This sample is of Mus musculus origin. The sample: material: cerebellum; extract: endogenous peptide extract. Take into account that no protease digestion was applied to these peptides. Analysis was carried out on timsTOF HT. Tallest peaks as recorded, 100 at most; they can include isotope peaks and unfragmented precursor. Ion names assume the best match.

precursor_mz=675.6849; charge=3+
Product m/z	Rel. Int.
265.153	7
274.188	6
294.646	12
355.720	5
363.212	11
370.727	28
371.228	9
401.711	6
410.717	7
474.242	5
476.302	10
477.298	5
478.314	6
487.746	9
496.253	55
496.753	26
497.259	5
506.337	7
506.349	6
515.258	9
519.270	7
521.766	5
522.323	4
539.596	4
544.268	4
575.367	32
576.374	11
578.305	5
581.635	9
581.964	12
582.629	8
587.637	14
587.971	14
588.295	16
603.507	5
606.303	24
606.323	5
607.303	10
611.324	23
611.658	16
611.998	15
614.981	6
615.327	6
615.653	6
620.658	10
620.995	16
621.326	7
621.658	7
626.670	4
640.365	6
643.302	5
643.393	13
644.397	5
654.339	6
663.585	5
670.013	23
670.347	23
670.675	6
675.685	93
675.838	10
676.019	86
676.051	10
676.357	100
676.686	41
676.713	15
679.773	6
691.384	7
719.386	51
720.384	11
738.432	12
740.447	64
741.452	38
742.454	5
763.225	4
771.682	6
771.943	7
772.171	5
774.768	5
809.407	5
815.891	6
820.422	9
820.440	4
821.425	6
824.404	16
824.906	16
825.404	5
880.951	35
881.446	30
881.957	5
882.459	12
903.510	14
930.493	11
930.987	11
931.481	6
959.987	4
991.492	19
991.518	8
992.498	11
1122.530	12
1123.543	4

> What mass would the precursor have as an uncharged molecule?
2024.033 Da = 3 × (m/z − 1.00728).

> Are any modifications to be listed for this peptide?
Negative.

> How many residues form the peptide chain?
Number of residues: 17.

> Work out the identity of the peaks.
265.153 [y2] | 294.646 [b5-18^2] | 363.212 [internal PHK] | 370.727 [y6^2] | 371.228 [y6^2 iso1] | 401.711 [b7-18^2] | 410.717 [b7^2] | 476.302 [internal PHKL] | 478.314 [internal HKLV] | 487.746 [b9-17^2] | 496.253 [b9^2] | 496.753 [b9^2 iso1] | 497.259 [b9^2 iso2] | 506.337 [y4] | 519.270 [b4] | 575.367 [internal PHKLV] | 576.374 [internal PHKLV iso1] | 578.305 [a5] | 588.295 [b5-18] | 606.303 [b5] | 607.303 [b5 iso1] | 643.302 [b11^2] | 643.393 [y5] | 644.397 [y5 iso1] | 670.013 [p-17^3] | 670.347 [p-17^3 iso1] | 675.685 [p^3] | 676.019 [p^3 iso1] | 676.357 [p^3 iso2] | 676.686 [p^3 iso3] | 719.386 [b6] | 720.384 [b6 iso1] | 740.447 [y6] | 741.452 [y6 iso1] | 742.454 [y6 iso2] | 815.891 [b14-17^2] | 820.422 [b7] | 821.425 [b7 iso1] | 824.404 [b14^2] | 824.906 [b14^2 iso1] | 825.404 [b14^2 iso2] | 880.951 [b15^2] | 881.446 [b15^2 iso1] | 903.510 [y7] | 930.493 [b16^2] | 930.987 [b16^2 iso1] | 931.481 [b16^2 iso2] | 991.492 [b9] | 992.498 [b9 iso1] | 1122.530 [b10]

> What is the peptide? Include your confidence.
RSQFSLTNGMYPHKLVF
ID confidence: secure
Other contenders: none in contention

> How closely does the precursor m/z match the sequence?
The theoretical value, m/z 675.6840, yields a relative error of +1.3 ppm.

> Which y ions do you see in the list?
y2, y4, y5, y6 and y7.

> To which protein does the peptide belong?
Large ribosomal subunit protein eL6 (Rpl6, P47911), residues 280 to 296.

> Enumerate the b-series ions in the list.
b4, b5, b6, b7, b9, b10, b11, b14, b15 and b16.